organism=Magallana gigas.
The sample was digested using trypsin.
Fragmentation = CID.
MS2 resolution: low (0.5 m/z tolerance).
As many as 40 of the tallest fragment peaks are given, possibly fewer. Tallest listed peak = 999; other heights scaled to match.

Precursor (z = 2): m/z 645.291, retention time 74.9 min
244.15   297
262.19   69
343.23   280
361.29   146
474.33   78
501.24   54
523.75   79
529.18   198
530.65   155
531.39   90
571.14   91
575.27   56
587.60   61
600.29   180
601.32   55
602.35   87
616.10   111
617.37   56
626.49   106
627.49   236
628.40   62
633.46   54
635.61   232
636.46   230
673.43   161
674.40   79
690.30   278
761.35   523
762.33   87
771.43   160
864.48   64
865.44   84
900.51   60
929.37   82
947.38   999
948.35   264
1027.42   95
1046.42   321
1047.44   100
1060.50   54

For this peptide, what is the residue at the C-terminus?
Arginine [R].

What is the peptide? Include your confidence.
1) DQVWADDVDAR	99%

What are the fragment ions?
947.38 y8
761.35 y7
1046.42 y9
244.15 b2
343.23 b3 or y3-H2O
690.30 y6
948.35 y8 13C
529.18 b4
600.29 b5
361.29 y3
1047.44 y9 13C
1027.42 b9-NH3
762.33 y7 13C
929.37 b8
523.75 y9++
474.33 y8++
575.27 y5
601.32 b5 13C
501.24 a4

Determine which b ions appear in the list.
b2, b4, b5 and b8.